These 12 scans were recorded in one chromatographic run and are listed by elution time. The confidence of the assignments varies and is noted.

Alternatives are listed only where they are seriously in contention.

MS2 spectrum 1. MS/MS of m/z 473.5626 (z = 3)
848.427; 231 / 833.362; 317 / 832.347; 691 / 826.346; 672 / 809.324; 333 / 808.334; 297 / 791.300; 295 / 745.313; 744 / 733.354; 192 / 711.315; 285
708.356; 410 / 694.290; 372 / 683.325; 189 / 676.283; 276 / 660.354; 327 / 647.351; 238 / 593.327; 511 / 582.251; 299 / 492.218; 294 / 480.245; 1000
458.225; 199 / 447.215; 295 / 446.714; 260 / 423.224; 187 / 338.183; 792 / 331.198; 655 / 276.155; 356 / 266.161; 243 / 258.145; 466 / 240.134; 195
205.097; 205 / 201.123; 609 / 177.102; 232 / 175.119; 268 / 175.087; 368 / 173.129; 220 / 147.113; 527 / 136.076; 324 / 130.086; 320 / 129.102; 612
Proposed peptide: HKENW[+15.9949]DIGFEK (0.75)
Interpreted peaks:
848.427; 231 unassigned / 833.362; 317 unassigned / 832.347; 691 unassigned / 826.346; 672 b(6) / 809.324; 333 b(6)-17 / 808.334; 297 b(6)-18 / 791.300; 295 unassigned / 745.313; 744 unassigned / 733.354; 192 unassigned / 711.315; 285 b(5)
708.356; 410 y(6) / 694.290; 372 b(5)-17 / 683.325; 189 a(5) / 676.283; 276 unassigned / 660.354; 327 unassigned / 647.351; 238 unassigned / 593.327; 511 y(5) / 582.251; 299 unassigned / 492.218; 294 b(4)-17 / 480.245; 1000 y(4)
458.225; 199 unassigned / 447.215; 295 y(7)-18^2 13C / 446.714; 260 y(7)-18^2 / 423.224; 187 y(3) / 338.183; 792 unassigned / 331.198; 655 unassigned / 276.155; 356 y(2) / 266.161; 243 b(2) / 258.145; 466 y(2)-18 / 240.134; 195 unassigned
205.097; 205 internal-GF / 201.123; 609 unassigned / 177.102; 232 internal-GF-28 / 175.119; 268 unassigned / 175.087; 368 unassigned / 173.129; 220 unassigned / 147.113; 527 y(1) / 136.076; 324 unassigned / 130.086; 320 y(1)-17 / 129.102; 612 y(1)-18

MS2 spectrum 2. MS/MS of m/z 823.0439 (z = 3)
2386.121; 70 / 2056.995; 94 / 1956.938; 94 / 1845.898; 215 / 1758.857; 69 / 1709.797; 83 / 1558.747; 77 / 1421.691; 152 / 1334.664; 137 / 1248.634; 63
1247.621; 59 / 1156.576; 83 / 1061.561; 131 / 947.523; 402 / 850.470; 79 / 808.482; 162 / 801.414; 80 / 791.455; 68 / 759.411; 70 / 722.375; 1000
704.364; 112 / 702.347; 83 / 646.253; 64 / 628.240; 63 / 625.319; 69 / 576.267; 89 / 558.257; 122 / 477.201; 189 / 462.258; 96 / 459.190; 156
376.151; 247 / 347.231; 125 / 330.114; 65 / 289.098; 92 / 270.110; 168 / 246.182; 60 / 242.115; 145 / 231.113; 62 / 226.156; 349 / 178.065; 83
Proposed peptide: GT[-18.0106]EFNNLC[+57.0215]QSSGENPKPYDTVK (0.55) or GTE[-18.0106]FNNLC[+57.0215]QSSGENPKPYDTVK (0.25)
These differ only in where the modification sits.
Interpreted peaks, assuming the first:
2386.121; 70 unassigned / 2056.995; 94 unassigned / 1956.938; 94 unassigned / 1845.898; 215 unassigned / 1758.857; 69 unassigned / 1709.797; 83 y(15) / 1558.747; 77 unassigned / 1421.691; 152 y(13) / 1334.664; 137 y(12) / 1248.634; 63 y(11) 13C
1247.621; 59 y(11) / 1156.576; 83 unassigned / 1061.561; 131 y(9) / 947.523; 402 y(8) / 850.470; 79 y(7) / 808.482; 162 unassigned / 801.414; 80 unassigned / 791.455; 68 unassigned / 759.411; 70 unassigned / 722.375; 1000 y(6)
704.364; 112 y(6)-18 / 702.347; 83 y(13)-18^2 / 646.253; 64 unassigned / 628.240; 63 b(6)-17 / 625.319; 69 y(5) / 576.267; 89 internal-PYDTV / 558.257; 122 unassigned / 477.201; 189 internal-PYDT / 462.258; 96 y(4) / 459.190; 156 unassigned
376.151; 247 internal-PYD / 347.231; 125 y(3) / 330.114; 65 unassigned / 289.098; 92 internal-C[+57.0215]Q / 270.110; 168 b(3) / 246.182; 60 y(2) / 242.115; 145 a(3) / 231.113; 62 unassigned / 226.156; 349 internal-PK / 178.065; 83 unassigned

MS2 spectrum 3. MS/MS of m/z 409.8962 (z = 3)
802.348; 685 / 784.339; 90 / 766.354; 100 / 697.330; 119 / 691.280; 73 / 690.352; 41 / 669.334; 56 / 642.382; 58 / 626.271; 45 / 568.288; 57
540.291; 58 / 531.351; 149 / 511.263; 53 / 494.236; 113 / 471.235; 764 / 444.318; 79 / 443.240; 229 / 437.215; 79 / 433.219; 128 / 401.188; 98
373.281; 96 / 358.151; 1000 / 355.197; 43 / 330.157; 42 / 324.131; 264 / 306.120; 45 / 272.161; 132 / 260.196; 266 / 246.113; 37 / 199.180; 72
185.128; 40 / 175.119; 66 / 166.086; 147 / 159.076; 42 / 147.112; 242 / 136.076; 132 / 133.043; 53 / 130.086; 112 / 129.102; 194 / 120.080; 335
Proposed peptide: YH[+57.0215]LPESAIIK (0.55) or [+57.0215]-YHLPESAIIK (0.20)
These differ only in where the modification sits.
Interpreted peaks, assuming the first:
802.348; 685 unassigned / 784.339; 90 unassigned / 766.354; 100 b(6)-18 / 697.330; 119 b(5) / 691.280; 73 unassigned / 690.352; 41 unassigned / 669.334; 56 a(5) / 642.382; 58 y(6)-18 / 626.271; 45 unassigned / 568.288; 57 b(4)
540.291; 58 a(4) / 531.351; 149 y(5) / 511.263; 53 unassigned / 494.236; 113 unassigned / 471.235; 764 b(3) / 444.318; 79 y(4) / 443.240; 229 a(3) / 437.215; 79 unassigned / 433.219; 128 unassigned / 401.188; 98 unassigned
373.281; 96 y(3) / 358.151; 1000 b(2) / 355.197; 43 unassigned / 330.157; 42 a(2) / 324.131; 264 unassigned / 306.120; 45 unassigned / 272.161; 132 internal-SAI / 260.196; 266 y(2) / 246.113; 37 unassigned / 199.180; 72 unassigned
185.128; 40 internal-AI / 175.119; 66 unassigned / 166.086; 147 unassigned / 159.076; 42 internal-SA / 147.112; 242 y(1) / 136.076; 132 imm(Y) / 133.043; 53 unassigned / 130.086; 112 y(1)-17 / 129.102; 194 y(1)-18 / 120.080; 335 unassigned

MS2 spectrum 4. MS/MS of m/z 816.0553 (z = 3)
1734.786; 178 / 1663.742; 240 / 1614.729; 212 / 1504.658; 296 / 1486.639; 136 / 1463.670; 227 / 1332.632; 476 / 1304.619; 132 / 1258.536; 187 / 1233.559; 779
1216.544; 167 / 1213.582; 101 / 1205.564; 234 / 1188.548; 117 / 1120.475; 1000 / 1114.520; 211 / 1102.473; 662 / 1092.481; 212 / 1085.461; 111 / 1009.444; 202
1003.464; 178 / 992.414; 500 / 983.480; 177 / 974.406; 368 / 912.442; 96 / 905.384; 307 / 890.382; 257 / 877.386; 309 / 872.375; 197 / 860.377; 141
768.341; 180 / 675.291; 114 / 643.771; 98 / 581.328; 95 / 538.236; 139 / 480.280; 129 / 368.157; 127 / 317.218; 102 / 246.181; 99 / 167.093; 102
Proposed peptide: [+57.0215]-TEHTQNHSQIVMAEAMTYAVK (0.35) or TEHTQNH[+57.0215]SQIVMAEAMTYAVK (0.35)
These differ only in where the modification sits.
Interpreted peaks, assuming the first:
1734.786; 178 b(15) / 1663.742; 240 b(14) / 1614.729; 212 unassigned / 1504.658; 296 unassigned / 1486.639; 136 unassigned / 1463.670; 227 b(12) / 1332.632; 476 b(11) / 1304.619; 132 unassigned / 1258.536; 187 unassigned / 1233.559; 779 b(10)
1216.544; 167 b(10)-17 / 1213.582; 101 y(11) / 1205.564; 234 a(10) / 1188.548; 117 unassigned / 1120.475; 1000 b(9) / 1114.520; 211 y(10) / 1102.473; 662 b(9)-18 / 1092.481; 212 b(19)-17^2 / 1085.461; 111 unassigned / 1009.444; 202 unassigned
1003.464; 178 unassigned / 992.414; 500 b(8) / 983.480; 177 y(9) / 974.406; 368 b(8)-18 / 912.442; 96 y(8) / 905.384; 307 b(7) / 890.382; 257 unassigned / 877.386; 309 a(7) / 872.375; 197 unassigned / 860.377; 141 unassigned
768.341; 180 unassigned / 675.291; 114 unassigned / 643.771; 98 unassigned / 581.328; 95 y(5) / 538.236; 139 unassigned / 480.280; 129 y(4) / 368.157; 127 internal-EHT / 317.218; 102 y(3) / 246.181; 99 y(2) / 167.093; 102 unassigned

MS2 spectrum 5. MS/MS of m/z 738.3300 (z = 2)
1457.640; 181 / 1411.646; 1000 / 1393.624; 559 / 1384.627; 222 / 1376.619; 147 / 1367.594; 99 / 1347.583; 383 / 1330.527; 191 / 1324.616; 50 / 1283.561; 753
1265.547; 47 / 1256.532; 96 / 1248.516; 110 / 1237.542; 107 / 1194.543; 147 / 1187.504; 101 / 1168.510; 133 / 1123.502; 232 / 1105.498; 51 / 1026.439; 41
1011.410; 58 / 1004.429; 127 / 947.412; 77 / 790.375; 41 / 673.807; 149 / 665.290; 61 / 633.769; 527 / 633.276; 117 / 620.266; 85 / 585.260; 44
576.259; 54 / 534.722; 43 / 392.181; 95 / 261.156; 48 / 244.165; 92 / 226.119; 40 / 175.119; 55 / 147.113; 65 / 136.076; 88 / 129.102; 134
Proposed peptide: M[+15.9949]GVQEIAVEGFNK + a calcium ion in place of two protons (+37.947 Da) (site open) (0.25)
Interpreted peaks:
1457.640; 181 unassigned / 1411.646; 1000 unassigned / 1393.624; 559 unassigned / 1384.627; 222 unassigned / 1376.619; 147 unassigned / 1367.594; 99 unassigned / 1347.583; 383 unassigned / 1330.527; 191 unassigned / 1324.616; 50 unassigned / 1283.561; 753 unassigned
1265.547; 47 b(12)-64 / 1256.532; 96 unassigned / 1248.516; 110 unassigned / 1237.542; 107 unassigned / 1194.543; 147 unassigned / 1187.504; 101 unassigned / 1168.510; 133 unassigned / 1123.502; 232 unassigned / 1105.498; 51 unassigned / 1026.439; 41 y(9)-18
1011.410; 58 b(9) / 1004.429; 127 unassigned / 947.412; 77 b(9)-64 / 790.375; 41 unassigned / 673.807; 149 unassigned / 665.290; 61 unassigned / 633.769; 527 unassigned / 633.276; 117 unassigned / 620.266; 85 unassigned / 585.260; 44 unassigned
576.259; 54 unassigned / 534.722; 43 unassigned / 392.181; 95 unassigned / 261.156; 48 y(2) / 244.165; 92 unassigned / 226.119; 40 unassigned / 175.119; 55 unassigned / 147.113; 65 y(1) / 136.076; 88 unassigned / 129.102; 134 y(1)-18

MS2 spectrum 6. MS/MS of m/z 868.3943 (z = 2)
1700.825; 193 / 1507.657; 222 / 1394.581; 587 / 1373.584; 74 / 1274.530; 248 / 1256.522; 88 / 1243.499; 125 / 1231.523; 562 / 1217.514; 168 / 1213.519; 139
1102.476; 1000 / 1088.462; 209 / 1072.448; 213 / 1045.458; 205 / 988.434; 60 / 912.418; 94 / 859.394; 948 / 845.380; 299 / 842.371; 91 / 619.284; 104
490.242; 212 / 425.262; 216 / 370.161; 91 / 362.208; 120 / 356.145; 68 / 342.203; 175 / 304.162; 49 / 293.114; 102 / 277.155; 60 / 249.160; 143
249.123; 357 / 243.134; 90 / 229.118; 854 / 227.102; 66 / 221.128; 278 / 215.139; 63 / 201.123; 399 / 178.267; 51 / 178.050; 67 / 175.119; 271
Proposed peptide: VELYEGGEPE[+14.0157]EWER (0.85)
Chemical formula: C77H110N18O28 | Precursor mass error: +0.2 ppm | Bonds covered: 11 of 13
Interpreted peaks:
1700.825; 193 unassigned / 1507.657; 222 y(12) / 1394.581; 587 y(11) / 1373.584; 74 unassigned / 1274.530; 248 unassigned / 1256.522; 88 unassigned / 1243.499; 125 unassigned / 1231.523; 562 y(10) / 1217.514; 168 unassigned / 1213.519; 139 y(10)-18
1102.476; 1000 y(9) / 1088.462; 209 unassigned / 1072.448; 213 unassigned / 1045.458; 205 y(8) / 988.434; 60 y(7) / 912.418; 94 unassigned / 859.394; 948 y(6) / 845.380; 299 unassigned / 842.371; 91 y(6)-17 / 619.284; 104 y(4)
490.242; 212 y(3) / 425.262; 216 unassigned / 370.161; 91 internal-EPE[+14.0157] / 362.208; 120 unassigned / 356.145; 68 unassigned / 342.203; 175 b(3) / 304.162; 49 y(2) / 293.114; 102 internal-YE / 277.155; 60 internal-LY / 249.160; 143 internal-LY-28
249.123; 357 unassigned / 243.134; 90 internal-EL / 229.118; 854 b(2) / 227.102; 66 internal-EP / 221.128; 278 unassigned / 215.139; 63 internal-EL-28 / 201.123; 399 a(2) / 178.267; 51 unassigned / 178.050; 67 unassigned / 175.119; 271 y(1)

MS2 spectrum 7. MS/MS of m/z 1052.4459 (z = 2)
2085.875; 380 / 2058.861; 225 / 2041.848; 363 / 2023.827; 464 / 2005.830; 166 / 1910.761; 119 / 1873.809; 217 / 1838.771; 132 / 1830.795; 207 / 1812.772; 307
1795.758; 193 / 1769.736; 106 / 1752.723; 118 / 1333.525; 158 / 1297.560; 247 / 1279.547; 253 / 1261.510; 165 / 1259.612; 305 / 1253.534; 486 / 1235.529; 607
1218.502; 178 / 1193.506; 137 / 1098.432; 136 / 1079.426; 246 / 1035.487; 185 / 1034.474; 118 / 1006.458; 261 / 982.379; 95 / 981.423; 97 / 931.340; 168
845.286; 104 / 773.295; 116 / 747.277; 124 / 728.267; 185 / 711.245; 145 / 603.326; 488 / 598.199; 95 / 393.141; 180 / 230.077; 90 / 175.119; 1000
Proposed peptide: NDYIWDHVNYAGAVTGDR with a calcium ion in place of two protons (+37.947 Da); the site is not settled (0.40)
Interpreted peaks:
2085.875; 380 unassigned / 2058.861; 225 unassigned / 2041.848; 363 unassigned / 2023.827; 464 unassigned / 2005.830; 166 unassigned / 1910.761; 119 unassigned / 1873.809; 217 unassigned / 1838.771; 132 unassigned / 1830.795; 207 unassigned / 1812.772; 307 unassigned
1795.758; 193 unassigned / 1769.736; 106 unassigned / 1752.723; 118 unassigned / 1333.525; 158 unassigned / 1297.560; 247 unassigned / 1279.547; 253 unassigned / 1261.510; 165 unassigned / 1259.612; 305 y(12) / 1253.534; 486 unassigned / 1235.529; 607 unassigned
1218.502; 178 unassigned / 1193.506; 137 unassigned / 1098.432; 136 unassigned / 1079.426; 246 unassigned / 1035.487; 185 unassigned / 1034.474; 118 unassigned / 1006.458; 261 y(10)-17 / 982.379; 95 unassigned / 981.423; 97 unassigned / 931.340; 168 unassigned
845.286; 104 b(6) / 773.295; 116 unassigned / 747.277; 124 unassigned / 728.267; 185 unassigned / 711.245; 145 unassigned / 603.326; 488 unassigned / 598.199; 95 unassigned / 393.141; 180 b(3) / 230.077; 90 b(2) / 175.119; 1000 y(1)

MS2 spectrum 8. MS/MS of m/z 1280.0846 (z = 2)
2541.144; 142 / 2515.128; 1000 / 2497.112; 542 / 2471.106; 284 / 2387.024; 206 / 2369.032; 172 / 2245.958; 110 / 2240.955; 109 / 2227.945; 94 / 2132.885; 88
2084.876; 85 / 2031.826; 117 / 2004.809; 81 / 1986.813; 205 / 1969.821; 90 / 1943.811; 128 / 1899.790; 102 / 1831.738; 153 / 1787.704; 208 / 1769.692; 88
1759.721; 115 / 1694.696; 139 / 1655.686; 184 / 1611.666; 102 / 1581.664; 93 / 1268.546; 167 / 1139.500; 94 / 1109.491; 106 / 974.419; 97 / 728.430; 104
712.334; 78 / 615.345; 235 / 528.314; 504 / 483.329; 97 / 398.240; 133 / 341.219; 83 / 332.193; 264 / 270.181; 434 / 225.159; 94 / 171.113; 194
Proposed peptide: GLVIGAYETPSGEEC[+57.0215]TELSPVGQK, carrying a calcium ion in place of two protons (+37.947 Da) at an undetermined site (0.40)
Interpreted peaks:
2541.144; 142 unassigned / 2515.128; 1000 unassigned / 2497.112; 542 unassigned / 2471.106; 284 unassigned / 2387.024; 206 unassigned / 2369.032; 172 unassigned / 2245.958; 110 unassigned / 2240.955; 109 unassigned / 2227.945; 94 unassigned / 2132.885; 88 unassigned
2084.876; 85 unassigned / 2031.826; 117 unassigned / 2004.809; 81 unassigned / 1986.813; 205 unassigned / 1969.821; 90 unassigned / 1943.811; 128 unassigned / 1899.790; 102 unassigned / 1831.738; 153 b(17) / 1787.704; 208 unassigned / 1769.692; 88 unassigned
1759.721; 115 unassigned / 1694.696; 139 unassigned / 1655.686; 184 unassigned / 1611.666; 102 unassigned / 1581.664; 93 unassigned / 1268.546; 167 unassigned / 1139.500; 94 unassigned / 1109.491; 106 unassigned / 974.419; 97 unassigned / 728.430; 104 y(7)
712.334; 78 unassigned / 615.345; 235 y(6) / 528.314; 504 y(5) / 483.329; 97 unassigned / 398.240; 133 unassigned / 341.219; 83 internal-VIGA / 332.193; 264 y(3) / 270.181; 434 b(3) / 225.159; 94 unassigned / 171.113; 194 b(2)

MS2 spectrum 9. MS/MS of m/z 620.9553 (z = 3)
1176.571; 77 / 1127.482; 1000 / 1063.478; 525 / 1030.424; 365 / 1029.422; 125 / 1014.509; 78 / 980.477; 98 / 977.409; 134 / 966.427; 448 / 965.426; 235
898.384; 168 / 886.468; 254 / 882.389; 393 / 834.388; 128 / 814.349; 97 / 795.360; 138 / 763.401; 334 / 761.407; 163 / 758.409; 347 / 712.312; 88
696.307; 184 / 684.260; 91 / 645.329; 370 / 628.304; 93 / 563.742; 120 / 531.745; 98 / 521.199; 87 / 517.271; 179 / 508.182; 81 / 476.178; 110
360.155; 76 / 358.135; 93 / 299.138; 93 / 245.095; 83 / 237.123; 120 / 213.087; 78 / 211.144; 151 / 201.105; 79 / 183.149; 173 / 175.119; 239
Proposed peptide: N[+0.9840]GNAYYYQQLQNLDR (0.80) or NGN[+0.9840]AYYYQQLQNLDR (0.15)
These differ only in where the modification sits.
Interpreted peaks, assuming the first:
1176.571; 77 unassigned / 1127.482; 1000 unassigned / 1063.478; 525 unassigned / 1030.424; 365 unassigned / 1029.422; 125 unassigned / 1014.509; 78 unassigned / 980.477; 98 unassigned / 977.409; 134 unassigned / 966.427; 448 unassigned / 965.426; 235 unassigned
898.384; 168 unassigned / 886.468; 254 y(7) / 882.389; 393 unassigned / 834.388; 128 unassigned / 814.349; 97 unassigned / 795.360; 138 unassigned / 763.401; 334 unassigned / 761.407; 163 unassigned / 758.409; 347 y(6) / 712.312; 88 unassigned
696.307; 184 unassigned / 684.260; 91 b(6) / 645.329; 370 y(5) / 628.304; 93 y(5)-17 / 563.742; 120 unassigned / 531.745; 98 unassigned / 521.199; 87 b(5) / 517.271; 179 y(4) / 508.182; 81 unassigned / 476.178; 110 unassigned
360.155; 76 unassigned / 358.135; 93 b(4) / 299.138; 93 unassigned / 245.095; 83 unassigned / 237.123; 120 unassigned / 213.087; 78 unassigned / 211.144; 151 unassigned / 201.105; 79 unassigned / 183.149; 173 unassigned / 175.119; 239 y(1)

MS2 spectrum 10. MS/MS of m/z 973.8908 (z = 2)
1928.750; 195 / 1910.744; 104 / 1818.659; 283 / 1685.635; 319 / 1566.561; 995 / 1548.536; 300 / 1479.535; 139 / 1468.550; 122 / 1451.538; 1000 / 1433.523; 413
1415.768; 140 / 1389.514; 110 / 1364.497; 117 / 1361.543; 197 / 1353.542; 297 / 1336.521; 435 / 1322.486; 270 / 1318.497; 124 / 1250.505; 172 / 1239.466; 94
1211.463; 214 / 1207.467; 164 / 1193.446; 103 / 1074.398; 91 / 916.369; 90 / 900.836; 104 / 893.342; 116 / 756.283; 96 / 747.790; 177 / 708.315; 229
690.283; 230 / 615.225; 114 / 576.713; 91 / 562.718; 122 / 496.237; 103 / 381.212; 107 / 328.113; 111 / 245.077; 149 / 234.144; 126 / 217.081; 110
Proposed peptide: not identified

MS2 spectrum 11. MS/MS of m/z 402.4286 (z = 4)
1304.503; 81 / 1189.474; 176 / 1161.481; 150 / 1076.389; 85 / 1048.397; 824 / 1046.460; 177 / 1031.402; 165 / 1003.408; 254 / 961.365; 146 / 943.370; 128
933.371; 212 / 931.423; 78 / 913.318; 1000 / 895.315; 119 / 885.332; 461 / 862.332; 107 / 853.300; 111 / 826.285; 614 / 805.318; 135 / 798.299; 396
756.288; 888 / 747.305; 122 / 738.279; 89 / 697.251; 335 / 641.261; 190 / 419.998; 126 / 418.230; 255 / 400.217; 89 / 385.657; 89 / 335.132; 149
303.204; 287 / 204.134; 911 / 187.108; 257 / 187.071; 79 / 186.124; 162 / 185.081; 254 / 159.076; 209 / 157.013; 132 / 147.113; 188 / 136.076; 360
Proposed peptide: DADFSPIEYLDVGK with a calcium ion in place of two protons (+37.947 Da) (unlocalised) (0.90)
Interpreted peaks:
1304.503; 81 b(11) / 1189.474; 176 b(10) / 1161.481; 150 a(10) / 1076.389; 85 b(9) / 1048.397; 824 a(9) / 1046.460; 177 unassigned / 1031.402; 165 unassigned / 1003.408; 254 unassigned / 961.365; 146 unassigned / 943.370; 128 unassigned
933.371; 212 unassigned / 931.423; 78 unassigned / 913.318; 1000 b(8) / 895.315; 119 b(8)-18 / 885.332; 461 a(8) / 862.332; 107 unassigned / 853.300; 111 unassigned / 826.285; 614 unassigned / 805.318; 135 unassigned / 798.299; 396 unassigned
756.288; 888 unassigned / 747.305; 122 unassigned / 738.279; 89 unassigned / 697.251; 335 unassigned / 641.261; 190 unassigned / 419.998; 126 unassigned / 418.230; 255 y(4) / 400.217; 89 y(4)-18 / 385.657; 89 unassigned / 335.132; 149 unassigned
303.204; 287 y(3) / 204.134; 911 y(2) / 187.108; 257 y(2)-17 / 187.071; 79 b(2) / 186.124; 162 y(2)-18 / 185.081; 254 unassigned / 159.076; 209 a(2) / 157.013; 132 unassigned / 147.113; 188 y(1) / 136.076; 360 imm(Y)

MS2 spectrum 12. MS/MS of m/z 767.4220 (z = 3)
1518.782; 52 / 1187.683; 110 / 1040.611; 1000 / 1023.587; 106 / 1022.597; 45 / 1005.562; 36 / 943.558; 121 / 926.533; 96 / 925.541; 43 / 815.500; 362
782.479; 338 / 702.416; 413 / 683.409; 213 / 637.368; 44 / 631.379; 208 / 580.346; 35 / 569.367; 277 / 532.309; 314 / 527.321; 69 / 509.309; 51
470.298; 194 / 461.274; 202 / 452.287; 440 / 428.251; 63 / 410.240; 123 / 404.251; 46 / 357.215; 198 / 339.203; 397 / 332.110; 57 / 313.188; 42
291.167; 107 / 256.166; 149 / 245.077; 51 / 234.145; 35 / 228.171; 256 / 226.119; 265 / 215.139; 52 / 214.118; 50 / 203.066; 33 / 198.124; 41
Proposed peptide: [+57.0215]-VVTLVNVSDEFPQIAVAGLGSK (0.75)
Interpreted peaks:
1518.782; 52 y(15) / 1187.683; 110 y(12) / 1040.611; 1000 y(11) / 1023.587; 106 y(11)-17 / 1022.597; 45 y(11)-18 / 1005.562; 36 unassigned / 943.558; 121 y(10) / 926.533; 96 y(10)-17 / 925.541; 43 y(10)-18 / 815.500; 362 y(9)
782.479; 338 b(7) / 702.416; 413 y(8) / 683.409; 213 b(6) / 637.368; 44 unassigned / 631.379; 208 y(7) / 580.346; 35 internal-PQIAVA / 569.367; 277 b(5) / 532.309; 314 y(6) / 527.321; 69 unassigned / 509.309; 51 internal-PQIAV
470.298; 194 b(4) / 461.274; 202 y(5) / 452.287; 440 b(4)-18 / 428.251; 63 internal-TLVN / 410.240; 123 internal-PQIA / 404.251; 46 y(4) / 357.215; 198 b(3) / 339.203; 397 b(3)-18 / 332.110; 57 internal-SDE / 313.188; 42 internal-VNV
291.167; 107 y(3) / 256.166; 149 b(2) / 245.077; 51 internal-DE / 234.145; 35 y(2) / 228.171; 256 a(2) / 226.119; 265 internal-PQ / 215.139; 52 internal-TL / 214.118; 50 internal-VN / 203.066; 33 internal-SD / 198.124; 41 internal-PQ-28

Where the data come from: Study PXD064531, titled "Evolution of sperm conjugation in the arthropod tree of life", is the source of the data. The study traces how sperm conjugation evolved across arthropods and uses comparative proteomics of spermatostyles (sperm conjugate structures) from true bugs to test for molecular convergence with beetles. Spermatostyles pooled from several males were prepared in two replicate samples per species, each split into four gel slices. Sample conditions: organism: Cuerna striata; material: spermatostyles (pooled from several males); extract: SDS-PAGE gel slice, in-gel tryptic digest; fraction: gel slice 3. The proteins were cleaved with trypsin. The instrument was Orbitrap Fusion Lumos.